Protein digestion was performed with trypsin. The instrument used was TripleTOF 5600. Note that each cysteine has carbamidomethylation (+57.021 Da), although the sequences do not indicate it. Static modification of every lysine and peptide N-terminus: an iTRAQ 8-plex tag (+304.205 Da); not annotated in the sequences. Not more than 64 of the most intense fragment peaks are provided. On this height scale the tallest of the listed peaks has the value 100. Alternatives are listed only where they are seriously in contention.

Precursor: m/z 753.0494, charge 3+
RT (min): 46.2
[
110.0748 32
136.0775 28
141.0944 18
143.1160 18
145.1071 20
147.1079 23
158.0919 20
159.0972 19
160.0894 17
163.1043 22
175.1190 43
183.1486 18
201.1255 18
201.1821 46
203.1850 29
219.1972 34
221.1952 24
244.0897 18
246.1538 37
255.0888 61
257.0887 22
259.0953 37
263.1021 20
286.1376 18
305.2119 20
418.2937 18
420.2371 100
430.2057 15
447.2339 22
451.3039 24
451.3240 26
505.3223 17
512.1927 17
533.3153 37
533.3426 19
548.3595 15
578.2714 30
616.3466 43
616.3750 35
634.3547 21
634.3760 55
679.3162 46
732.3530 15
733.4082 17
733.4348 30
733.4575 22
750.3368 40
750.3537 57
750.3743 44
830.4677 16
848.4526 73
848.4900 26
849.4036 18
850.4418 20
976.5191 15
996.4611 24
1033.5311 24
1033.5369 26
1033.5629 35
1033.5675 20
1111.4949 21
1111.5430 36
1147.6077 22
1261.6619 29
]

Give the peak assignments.
y1-NH3 158.0919
y1 175.1190
y2 246.1538
internal GLD 286.1376
intact tag 305.2119
b1 420.2371
y4-NH3 430.2057
y4 447.2339
a2 505.3223
b2 533.3153
y5 578.2714
b3-H2O 616.3466
b3 634.3760
y6 679.3162
y7-H2O 732.3530
b4 733.4348
y7 750.3537
b5-H2O 830.4677
b5 848.4526
y8 849.4036
b6 976.5191
b7 1033.5369
y10 1111.4949
b9 1261.6619

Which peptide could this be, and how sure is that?
DLTVDQGLDFVATMNSAR, probability 99%

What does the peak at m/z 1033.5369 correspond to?
m/z 1033.5369 is b7: the first 7 residues (DLTVDQG), charge 1+.

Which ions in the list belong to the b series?
b1, b2, b3, b4, b5, b6, b7 and b9.

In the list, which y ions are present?
y1, y2, y4, y5, y6, y7, y8 and y10.